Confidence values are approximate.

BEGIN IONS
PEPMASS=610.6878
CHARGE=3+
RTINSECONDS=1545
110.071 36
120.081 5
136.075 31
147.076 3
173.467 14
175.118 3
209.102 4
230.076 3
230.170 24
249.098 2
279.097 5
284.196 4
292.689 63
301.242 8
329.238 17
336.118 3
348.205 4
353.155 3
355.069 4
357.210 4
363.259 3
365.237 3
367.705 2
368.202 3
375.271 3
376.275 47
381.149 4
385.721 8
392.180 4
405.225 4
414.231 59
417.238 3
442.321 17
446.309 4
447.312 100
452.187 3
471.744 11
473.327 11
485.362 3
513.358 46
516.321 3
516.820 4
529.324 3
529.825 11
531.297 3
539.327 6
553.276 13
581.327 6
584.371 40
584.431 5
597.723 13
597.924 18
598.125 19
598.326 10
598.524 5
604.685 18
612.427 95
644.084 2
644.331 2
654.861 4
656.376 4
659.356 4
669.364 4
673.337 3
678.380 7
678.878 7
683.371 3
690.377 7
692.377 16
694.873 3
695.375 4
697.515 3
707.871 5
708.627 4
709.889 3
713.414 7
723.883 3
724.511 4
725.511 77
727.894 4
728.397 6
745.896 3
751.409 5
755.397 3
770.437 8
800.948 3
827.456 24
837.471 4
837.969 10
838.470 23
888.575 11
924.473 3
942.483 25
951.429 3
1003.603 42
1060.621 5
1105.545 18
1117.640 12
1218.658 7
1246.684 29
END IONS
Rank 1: (+229.16)-VLAVLYDGGEHAK(+229.16)
Reliability: very high, 99%
Next best: none
Modified residues: a TMT 6/10/11-plex tag on the N-terminus and a TMT 6/10/11-plex tag on K13 | Monoisotopic mass: 1829.0453 Da | Explained intensity: 78% | Cleavages seen: 12 of 12 | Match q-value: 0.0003
Ions assigned: imm H at 110.071, imm Y at 136.075, internal-HA at 209.102, internal-DGG at 230.076, tag ion at 230.170, internal-YD at 279.097, internal-LAV at 284.196, y3^2 at 292.689, a1 at 301.242, b1 at 329.238, internal-YDG at 336.118, y4-18^2 at 348.205, y4^2 at 357.210, y1 at 376.275, internal-GGEH at 381.149, y5^2 at 385.721, internal-LYD at 392.180, y6-18^2 at 405.225, y6^2 at 414.231, b2 at 442.321, y2 at 447.312, y7^2 at 471.744, a3 at 485.362, b3 at 513.358, y8^2 at 553.276, y3 at 584.371, a4 at 584.431, precursor-18^3 at 604.685, b4 at 612.427, y10^2 at 659.356, b11-18^2 at 683.371, b11^2 at 692.377, y11^2 at 694.873, y11^2 13C at 695.375, a5 at 697.515, y4 at 713.414, b5 at 725.511, b12^2 at 727.894, b12^2 13C at 728.397, y12^2 at 751.409, y5 at 770.437, y6 at 827.456, b6 at 888.575, y7-18 at 924.473, y7 at 942.483, b7 at 1003.603, b8 at 1060.621, y8 at 1105.545, b9 at 1117.640, b10 at 1246.684

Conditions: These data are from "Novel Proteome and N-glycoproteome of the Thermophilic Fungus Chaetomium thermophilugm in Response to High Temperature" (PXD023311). This sample is of Thermochaetoides thermophila origin. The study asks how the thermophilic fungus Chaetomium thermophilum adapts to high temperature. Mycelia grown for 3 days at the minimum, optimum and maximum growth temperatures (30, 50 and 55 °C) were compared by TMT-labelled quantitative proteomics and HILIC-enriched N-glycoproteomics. Sample conditions: strain: CGMCC 3.17990; material: mycelium; medium: CCM medium; time: 3 days growth; temperature: 30, 50 and 55 °C mixed in one TMT set; fraction: 7. Protein digestion was performed with trypsin. Acquisition: HCD on Q Exactive Plus.